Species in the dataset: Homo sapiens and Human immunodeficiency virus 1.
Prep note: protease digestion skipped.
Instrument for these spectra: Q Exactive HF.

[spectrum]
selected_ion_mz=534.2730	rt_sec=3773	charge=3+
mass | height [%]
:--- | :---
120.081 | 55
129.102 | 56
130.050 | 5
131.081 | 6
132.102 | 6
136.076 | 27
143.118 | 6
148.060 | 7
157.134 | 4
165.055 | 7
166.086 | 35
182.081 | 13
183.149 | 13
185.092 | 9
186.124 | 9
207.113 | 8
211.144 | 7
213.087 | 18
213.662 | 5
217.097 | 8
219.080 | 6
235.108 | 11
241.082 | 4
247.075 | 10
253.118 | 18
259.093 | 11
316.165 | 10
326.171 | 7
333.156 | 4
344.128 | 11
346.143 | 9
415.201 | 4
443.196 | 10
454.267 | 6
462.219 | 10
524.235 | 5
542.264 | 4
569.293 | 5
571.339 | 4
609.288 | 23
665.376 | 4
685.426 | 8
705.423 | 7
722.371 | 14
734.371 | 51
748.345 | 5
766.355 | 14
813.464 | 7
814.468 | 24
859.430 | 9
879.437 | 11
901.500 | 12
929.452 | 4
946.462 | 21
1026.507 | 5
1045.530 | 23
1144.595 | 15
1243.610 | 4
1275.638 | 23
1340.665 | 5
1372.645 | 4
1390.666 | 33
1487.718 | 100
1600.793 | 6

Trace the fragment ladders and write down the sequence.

The precursor ion at m/z 534.2730 carries charge 3+, so its neutral mass is 1599.797 Da.

y ions: C-terminus first, starting mass water plus a proton (19.018):
y1 148.060: +129.042 = E
y 462.219: +314.159 = maybe K + W; order not shown
y 609.288: +147.069 = F
y 722.371: +113.083 = L/I
y 859.430: +137.059 = H
y 946.462: +87.032 = S
y 1045.530: +99.068 = V
y 1144.595: +99.065 = V
y 1275.638: +131.043 = M
y 1390.666: +115.028 = D
y 1487.718: +97.052 = P
Remainder from the last y ion to MH+: 113.09 = L/I

The b ladder begins at 1.007 (a proton) and is read from the N-terminus:
b2 211.144: +210.137 = maybe L/I + P; order not shown
b3 326.171: +115.027 = D
b 879.437: +553.266 = an unread stretch

So far the sequence reads LPDMVVSHLF[314.159 Da]E, with masses in place of the unread parts. Leu and Ile weigh the same, so both are written L.

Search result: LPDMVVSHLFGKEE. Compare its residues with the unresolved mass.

314.159: GKE, 314.159 by calculation
Whole peptide: calculated 1599.797 Da, measured 1599.797.

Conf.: confident
Interpreted peaks:
120.081 → F immonium
130.050 → y1-H2O
148.060 → y1
183.149 → a2
185.092 → internal-PD-CO
186.124 → internal-GK
211.144 → b2
213.087 → internal-PD
219.080 → internal-DM-CO
247.075 → internal-DM
259.093 → y2-H2O
326.171 → b3
344.128 → internal-PDM
346.143 → internal-DMV
443.196 → internal-PDMV
462.219 → y4
542.264 → internal-PDMVV
609.288 → y5
722.371 → y6
859.430 → y7
879.437 → b8
946.462 → y8
1045.530 → y9
1144.595 → y10
1275.638 → y11
1372.645 → y12-H2O
1390.666 → y12
1487.718 → y13
1600.793 → precursor